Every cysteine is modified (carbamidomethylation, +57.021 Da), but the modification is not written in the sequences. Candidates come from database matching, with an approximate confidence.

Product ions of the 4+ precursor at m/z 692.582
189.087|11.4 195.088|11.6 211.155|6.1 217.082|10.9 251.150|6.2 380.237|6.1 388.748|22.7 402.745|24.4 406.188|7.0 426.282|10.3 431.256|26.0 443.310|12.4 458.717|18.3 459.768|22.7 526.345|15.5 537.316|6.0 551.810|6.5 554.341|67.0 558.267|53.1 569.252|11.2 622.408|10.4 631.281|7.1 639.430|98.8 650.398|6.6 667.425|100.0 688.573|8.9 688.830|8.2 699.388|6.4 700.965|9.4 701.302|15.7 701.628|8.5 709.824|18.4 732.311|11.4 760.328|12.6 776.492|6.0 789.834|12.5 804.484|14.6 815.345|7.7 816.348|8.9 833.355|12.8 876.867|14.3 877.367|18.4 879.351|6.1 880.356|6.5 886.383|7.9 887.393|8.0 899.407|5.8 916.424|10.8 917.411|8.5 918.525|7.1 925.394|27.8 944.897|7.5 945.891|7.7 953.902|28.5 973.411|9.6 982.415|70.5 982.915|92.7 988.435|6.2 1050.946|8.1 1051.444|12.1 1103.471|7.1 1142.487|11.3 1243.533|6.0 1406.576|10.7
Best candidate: RVLGQLHGGPSSCSATGADRSDYYGR [99%]
Modifications: only the fixed ones | Chemical formula: C114H179N39O40S | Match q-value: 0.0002 | Species: Lysobacter enzymogenes | Precursor neutral mass: 2766.299 Da
Peaks accounted for:
195.088,int(HG)
251.150,int(LH)
402.745,b7(2+)
426.282,b4
431.256,b8(2+)
458.717,y7(2+)
459.768,b9(2+)
526.345,a5
537.316,b5-NH3
551.810,b11(2+)
554.341,b5
558.267,y4
639.430,a6
650.398,b6-NH3
667.425,b6
700.965,y20(3+)
701.302,y13-NH3(2+)
709.824,y13(2+)
760.328,y6
776.492,a7
789.834,y14(2+)
804.484,b7
833.355,y15(2+)
876.867,y16(2+)
877.367,y16(2+) iso1
899.407,y7-NH3
916.424,y7
918.525,b9
925.394,y17(2+)
944.897,y18-H2O(2+)
953.902,y18(2+)
973.411,y19-H2O(2+)
982.415,y19(2+)
982.915,y19(2+) iso1
1050.946,y20(2+)
1051.444,y20(2+) iso1
1142.487,y10-NH3
1243.533,y11-NH3

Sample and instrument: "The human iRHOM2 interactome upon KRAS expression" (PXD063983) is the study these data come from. Species sampled: Homo sapiens. Sample conditions: material: cells (anti-HA immunoprecipitate); genotype: HA-iRhom2 wild type; treatment: KRAS G12V expression; medium: DMEM high glucose with 10% FBS; extract: anti-HA pull-down, on-bead tryptic digest. Protein cleavage by trypsin. Mass spectrometer: Q Exactive. Fragmentation method: HCD.